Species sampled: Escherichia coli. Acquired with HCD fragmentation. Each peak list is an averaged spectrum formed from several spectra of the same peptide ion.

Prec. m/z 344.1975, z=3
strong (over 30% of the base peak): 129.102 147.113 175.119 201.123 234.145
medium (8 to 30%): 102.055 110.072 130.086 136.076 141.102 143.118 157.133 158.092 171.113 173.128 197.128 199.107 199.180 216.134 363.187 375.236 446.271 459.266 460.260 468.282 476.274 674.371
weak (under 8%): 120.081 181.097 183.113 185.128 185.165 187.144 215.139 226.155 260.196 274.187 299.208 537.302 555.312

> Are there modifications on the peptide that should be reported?
No, none to report.

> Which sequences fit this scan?
#1 DLKPTLESK (confidence 0.99)

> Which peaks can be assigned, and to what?
y1-H2O = 129.10; a2 = 201.12; y2 = 234.15; y1 = 147.11; y1-NH3 = 130.09; E immonium = 102.06; y6 = 674.37; y3 = 363.19; y4 = 476.27; y2-H2O = 216.13; b5 = 555.31; b5-H2O = 537.30